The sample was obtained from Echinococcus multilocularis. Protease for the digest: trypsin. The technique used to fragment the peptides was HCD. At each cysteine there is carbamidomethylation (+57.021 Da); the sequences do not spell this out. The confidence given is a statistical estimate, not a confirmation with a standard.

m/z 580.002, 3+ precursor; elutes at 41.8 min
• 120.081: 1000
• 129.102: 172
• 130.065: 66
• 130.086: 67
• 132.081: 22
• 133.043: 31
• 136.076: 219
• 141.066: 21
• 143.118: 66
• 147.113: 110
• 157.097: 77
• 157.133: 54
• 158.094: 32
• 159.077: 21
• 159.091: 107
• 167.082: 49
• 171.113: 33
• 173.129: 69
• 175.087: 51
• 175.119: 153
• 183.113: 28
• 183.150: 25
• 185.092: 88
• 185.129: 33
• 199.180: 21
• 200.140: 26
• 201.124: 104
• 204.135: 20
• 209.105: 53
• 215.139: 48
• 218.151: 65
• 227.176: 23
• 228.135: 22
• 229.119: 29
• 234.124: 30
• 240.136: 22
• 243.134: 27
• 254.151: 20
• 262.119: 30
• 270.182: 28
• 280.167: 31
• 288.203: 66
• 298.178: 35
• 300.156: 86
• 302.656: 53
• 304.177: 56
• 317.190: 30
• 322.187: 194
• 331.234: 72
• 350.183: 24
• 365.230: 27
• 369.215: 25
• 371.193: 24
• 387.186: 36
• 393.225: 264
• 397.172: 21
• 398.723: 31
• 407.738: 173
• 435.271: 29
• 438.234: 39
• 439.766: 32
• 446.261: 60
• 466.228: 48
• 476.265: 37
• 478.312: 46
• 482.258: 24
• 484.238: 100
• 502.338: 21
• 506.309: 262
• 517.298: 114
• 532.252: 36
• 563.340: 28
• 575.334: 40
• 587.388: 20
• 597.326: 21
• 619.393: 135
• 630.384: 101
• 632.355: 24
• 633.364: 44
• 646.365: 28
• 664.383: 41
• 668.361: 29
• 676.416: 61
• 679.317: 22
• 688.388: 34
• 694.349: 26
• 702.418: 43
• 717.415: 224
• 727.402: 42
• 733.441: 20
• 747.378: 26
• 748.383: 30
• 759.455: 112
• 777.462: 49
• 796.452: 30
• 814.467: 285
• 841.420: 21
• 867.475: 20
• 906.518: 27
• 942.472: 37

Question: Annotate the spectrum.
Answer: 147.113: y1 +K | 218.151: y2 +A | 331.234: y3 +L | 446.261: y4 +D | 517.298: y5 +A | 630.384: y6 +I | 717.415: y7 +S | 814.467: y8 +P | 407.738: y8²⁺ | 185.129: b2 +AI | 322.187: b3 +H | 393.225: b4 +A | 506.309: b5 +L | 619.393: b6 +I | 676.416: b7 +G | 777.462: b8 +T | 796.452: b16²⁺ | 129.102: y1-H2O | 130.086: y1-NH3 | 200.140: y2-H2O | 201.124: y2-NH3 | 664.383: y13-H2O²⁺ | 304.177: b3-H2O | 759.455: b8-H2O | 906.518: b9-H2O | 157.133: a2 | 365.230: a4 | 478.312: a5 | 141.066: internal GT-H2O | 143.118: internal IG-CO | 157.097: internal PS-CO | 159.077: internal GT | 167.082: internal PS-H2O | 171.113: internal IG | 185.092: internal PS | 199.180: internal LI-CO | 209.105: internal HA | 227.176: internal LI | 229.119: internal DL | 280.167: internal PSI-H2O | 298.178: internal PSI | 300.156: internal IAD | 369.215: internal PSIA | 371.193: internal ADLA | 387.186: internal SIAD | 435.271: internal IHAL | 484.238: internal PSIAD | 597.326: internal PSIADL | 120.081: imm F

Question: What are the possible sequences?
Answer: AIHALIGTFPSIADLAK
Probability: 99%
Other candidates: none

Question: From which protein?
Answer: PPPDE peptidase domain containing protein 2 (EmuJ_000438500, A0A068Y4E1), residues 406 to 422.

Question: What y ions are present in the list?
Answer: y1, y2, y3, y4, y5, y6, y7 and y8.

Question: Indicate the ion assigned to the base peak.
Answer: mz=120.081; ion=imm F; description=the immonium ion of phenylalanine